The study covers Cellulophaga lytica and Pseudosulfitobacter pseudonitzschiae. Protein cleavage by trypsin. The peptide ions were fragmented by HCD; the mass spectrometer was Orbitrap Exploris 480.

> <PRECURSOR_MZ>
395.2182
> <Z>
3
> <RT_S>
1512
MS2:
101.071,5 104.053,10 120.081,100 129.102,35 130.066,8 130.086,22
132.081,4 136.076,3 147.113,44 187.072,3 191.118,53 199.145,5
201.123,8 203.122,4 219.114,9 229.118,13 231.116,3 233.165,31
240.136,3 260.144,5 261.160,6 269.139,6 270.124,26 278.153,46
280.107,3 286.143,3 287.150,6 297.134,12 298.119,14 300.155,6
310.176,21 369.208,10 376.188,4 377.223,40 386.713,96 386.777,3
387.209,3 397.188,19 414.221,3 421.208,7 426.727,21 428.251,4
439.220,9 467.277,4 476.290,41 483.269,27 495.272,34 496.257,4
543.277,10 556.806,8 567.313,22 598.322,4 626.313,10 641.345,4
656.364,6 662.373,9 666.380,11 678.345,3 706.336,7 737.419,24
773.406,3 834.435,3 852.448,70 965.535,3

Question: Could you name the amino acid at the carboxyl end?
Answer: Lysine (K)

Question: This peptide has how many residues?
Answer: 10 residues.

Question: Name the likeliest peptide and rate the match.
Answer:
1. AFIDAVKEYK (firm)

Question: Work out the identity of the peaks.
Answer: immonium F (120.081), y1-H2O+ (129.102), y1-NH3+ (130.086), immonium Y (136.076), y1+ (147.113), internal-DA (187.072), a2+ (191.118), internal-ID-CO (201.123), b2+ (219.114), internal-ID (229.118), internal-FI-CO (233.165), internal-FI (261.160), internal-IDA (300.155), y2+ (310.176), internal-FID (376.188), y3-H2O+ (421.208), y7++ (426.727), internal-AVKE (428.251), y3+ (439.220), y8++ (483.269), y9++ (556.806), y4+ (567.313), y5+ (666.380), y6+ (737.419), y7-H2O+ (834.435), y7+ (852.448), y8+ (965.535)

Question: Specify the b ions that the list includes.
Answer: b2.

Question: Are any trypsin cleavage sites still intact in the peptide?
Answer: 1 missed: after K7.

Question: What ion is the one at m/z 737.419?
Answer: m/z 737.419 represents y6+, namely the last 6 residues (AVKEYK), charge 1+.